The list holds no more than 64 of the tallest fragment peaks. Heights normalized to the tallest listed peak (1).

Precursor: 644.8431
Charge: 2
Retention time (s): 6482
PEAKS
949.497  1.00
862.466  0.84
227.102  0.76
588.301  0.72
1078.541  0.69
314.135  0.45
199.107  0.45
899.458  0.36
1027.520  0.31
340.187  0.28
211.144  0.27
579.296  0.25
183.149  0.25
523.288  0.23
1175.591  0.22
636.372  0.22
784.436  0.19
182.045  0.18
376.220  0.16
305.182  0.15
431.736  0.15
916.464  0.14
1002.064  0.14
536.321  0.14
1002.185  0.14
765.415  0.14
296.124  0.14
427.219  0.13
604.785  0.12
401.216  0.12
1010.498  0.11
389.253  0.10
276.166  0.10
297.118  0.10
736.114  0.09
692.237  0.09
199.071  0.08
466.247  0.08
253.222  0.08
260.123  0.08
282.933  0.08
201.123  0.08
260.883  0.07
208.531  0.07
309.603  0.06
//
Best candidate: LPESPELFASAK
Estimated probability: 0.99
PTMs: none
Chemical formula: C59H93N13O19
Theoretical neutral mass: 1287.6711 Da
Precursor mass error: +0.4 ppm
Cleavages seen: 9 of 11
Precursor neutral mass: 1287.672 Da
Interpreted peaks: 183.149: a2; 199.107: PE-CO internal; 201.123: y2-NH3; 211.144: b2; 227.102: PE internal; 296.124: PES-H2O internal; 305.182: y3; 314.135: PES internal; 340.187: b3; 376.220: y4; 427.219: b4; 431.736: y8²⁺; 466.247: y9-H2O²⁺; 523.288: y5; 579.296: y11-H2O²⁺; 588.301: y11²⁺; 636.372: y6; 765.415: y7; 862.466: y8; 949.497: y9; 1078.541: y10; 1175.591: y11
Looks chimeric with: DM(ox)QDTFFITR (2+, m/z 645.30): 276.166: y2; 389.253: y3; 536.321: y4; 784.436: y6; 899.458: y7; 1027.520: y8

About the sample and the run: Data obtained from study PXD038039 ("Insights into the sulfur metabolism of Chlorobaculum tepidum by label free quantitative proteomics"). Source organism: Chlorobaculum tepidum TLS. The sample: material: whole cell lysate; time: 40 hours post incubation. The peptides result from digestion with trypsin. Fragmentation was carried out by HCD.